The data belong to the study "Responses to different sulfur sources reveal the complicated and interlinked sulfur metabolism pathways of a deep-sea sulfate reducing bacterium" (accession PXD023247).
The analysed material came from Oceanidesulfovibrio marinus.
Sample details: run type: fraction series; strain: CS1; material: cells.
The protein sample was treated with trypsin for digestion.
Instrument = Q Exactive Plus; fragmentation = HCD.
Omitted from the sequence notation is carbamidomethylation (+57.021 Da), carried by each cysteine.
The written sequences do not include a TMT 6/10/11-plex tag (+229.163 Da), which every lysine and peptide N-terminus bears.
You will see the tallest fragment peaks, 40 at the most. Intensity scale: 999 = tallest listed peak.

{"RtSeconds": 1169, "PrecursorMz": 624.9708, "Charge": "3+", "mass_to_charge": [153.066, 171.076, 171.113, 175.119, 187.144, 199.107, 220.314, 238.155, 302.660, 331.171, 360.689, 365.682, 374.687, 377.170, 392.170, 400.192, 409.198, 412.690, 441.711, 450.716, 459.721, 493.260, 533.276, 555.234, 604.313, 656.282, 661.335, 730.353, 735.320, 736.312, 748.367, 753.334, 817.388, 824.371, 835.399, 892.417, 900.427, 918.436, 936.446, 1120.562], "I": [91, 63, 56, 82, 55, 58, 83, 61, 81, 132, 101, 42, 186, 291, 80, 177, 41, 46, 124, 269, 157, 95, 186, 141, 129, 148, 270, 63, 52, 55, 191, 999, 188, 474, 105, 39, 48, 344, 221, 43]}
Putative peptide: TSDAGSSTIAPTYGCR 99%
Calculated monoisotopic mass: 1871.8886 Da; Precursor mass error: +1.0 ppm; Backbone bonds with an ion: 12 of 15; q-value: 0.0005; Residues whose order the peaks leave open: T1-D3, G14-C15
Matched peaks:
- y(6), 753.334
- y(7), 824.371
- b(8)-H2O, 918.436
- y(6)^2, 377.170
- b(5), 661.335
- b(8), 936.446
- b(6), 748.367
- b(7)-H2O, 817.388
- b(3), 533.276
- y(5), 656.282
- y(4), 555.234
- b(4), 604.313
- b(7), 835.399
- y(1), 175.119
- y(3), 392.170
- b(6)-H2O, 730.353
- internal-PT, 199.107
- internal-PT-CO, 171.113
- y(6)-NH3, 736.312
- y(6)-H2O, 735.320
- y(7)^2, 412.690
- b(10), 1120.562